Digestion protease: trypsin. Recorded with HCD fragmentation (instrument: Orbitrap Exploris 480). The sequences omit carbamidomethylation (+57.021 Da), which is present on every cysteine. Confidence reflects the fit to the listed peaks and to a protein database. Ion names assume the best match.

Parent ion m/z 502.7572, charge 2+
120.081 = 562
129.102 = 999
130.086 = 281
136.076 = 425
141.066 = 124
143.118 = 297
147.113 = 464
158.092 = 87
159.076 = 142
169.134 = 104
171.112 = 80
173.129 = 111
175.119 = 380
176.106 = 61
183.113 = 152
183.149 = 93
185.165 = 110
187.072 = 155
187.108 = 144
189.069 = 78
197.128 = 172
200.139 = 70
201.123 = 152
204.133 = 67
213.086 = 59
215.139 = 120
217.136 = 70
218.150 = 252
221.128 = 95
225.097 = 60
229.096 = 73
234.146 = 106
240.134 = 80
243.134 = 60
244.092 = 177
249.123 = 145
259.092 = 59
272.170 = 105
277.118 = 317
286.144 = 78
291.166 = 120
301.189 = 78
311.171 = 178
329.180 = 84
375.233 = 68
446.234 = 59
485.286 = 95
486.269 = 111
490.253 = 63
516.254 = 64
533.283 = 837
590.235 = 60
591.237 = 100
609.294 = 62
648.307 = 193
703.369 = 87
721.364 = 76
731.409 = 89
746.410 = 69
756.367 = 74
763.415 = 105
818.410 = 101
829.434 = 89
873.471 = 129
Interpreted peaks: y1 = 147.113 | y2 = 218.150 | y6 = 703.369 | y8 = 873.471 | b2 = 189.069 | y1-H2O = 129.102 | y1-NH3 = 130.086 | y2-H2O = 200.139 | y2-NH3 = 201.123
Best candidate: MGLNEELAK (90%)
Calculated monoisotopic mass: 1003.5008 Da | Precursor error: -1.0 ppm | Explained intensity: 25% | Cleavages seen: 5 of 8 | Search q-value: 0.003 | Order not shown by the fragments: N4-L7